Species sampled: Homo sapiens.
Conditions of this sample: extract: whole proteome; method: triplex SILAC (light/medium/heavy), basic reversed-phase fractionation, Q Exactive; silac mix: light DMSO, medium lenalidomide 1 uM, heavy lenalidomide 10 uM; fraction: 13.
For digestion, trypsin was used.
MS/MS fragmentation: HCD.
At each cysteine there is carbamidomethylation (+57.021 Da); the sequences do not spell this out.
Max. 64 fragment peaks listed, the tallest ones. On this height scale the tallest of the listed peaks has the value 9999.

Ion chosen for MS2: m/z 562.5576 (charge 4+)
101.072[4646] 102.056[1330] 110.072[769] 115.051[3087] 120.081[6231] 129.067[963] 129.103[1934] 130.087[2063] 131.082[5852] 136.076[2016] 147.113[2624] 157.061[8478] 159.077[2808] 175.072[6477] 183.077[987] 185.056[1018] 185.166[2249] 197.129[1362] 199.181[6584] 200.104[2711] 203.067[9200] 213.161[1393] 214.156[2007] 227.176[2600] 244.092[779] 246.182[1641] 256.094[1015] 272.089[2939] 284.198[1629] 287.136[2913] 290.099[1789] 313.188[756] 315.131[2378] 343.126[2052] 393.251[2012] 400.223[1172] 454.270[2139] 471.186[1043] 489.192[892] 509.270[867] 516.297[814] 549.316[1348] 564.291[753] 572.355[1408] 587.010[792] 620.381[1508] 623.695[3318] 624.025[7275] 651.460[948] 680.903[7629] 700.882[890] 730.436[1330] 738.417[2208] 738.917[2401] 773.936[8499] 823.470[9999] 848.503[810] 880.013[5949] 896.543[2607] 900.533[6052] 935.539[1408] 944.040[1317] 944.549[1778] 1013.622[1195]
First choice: SDSAQIVADIRKDIDQVFVK
Confidence: confident, 99%
PTMs: none
Theoretical neutral mass: 2246.1907 Da
Explained intensity: 66%
Protein's organism: Homo sapiens
Measured neutral mass: 2246.201 Da
Order taken from the database: S1-D2, I10-D15, Q16-V17
Annotation: y1+ 147.113; y2+ 246.182; y3+ 393.251; y3++ 197.129; y5+ 620.381; y11++ 680.903; y11+++ 454.270; y12++ 738.417; y13++ 773.936; y13+++ 516.297; y14++ 823.470; y14+++ 549.316; y15++ 880.013; y15+++ 587.010; y16++ 944.040; b2+ 203.067; b3+ 290.099; b5+ 489.192; y1-H2O+ 129.103; y1-NH3+ 130.087; b2-H2O+ 185.056; b3-H2O+ 272.089; b4-H2O+ 343.126; b5-H2O+ 471.186; a2+ 175.072; int SA-CO 131.082; int SA 159.077; int IV-CO 185.166; int AQ 200.104; int IV 213.161; int DQ 244.092; int IVA 284.198; int SAQ 287.136; int AQI 313.188; int SAQI 400.223; imm Q 101.072; imm F 120.081; y12++ isotope 738.917; y16++ isotope 944.549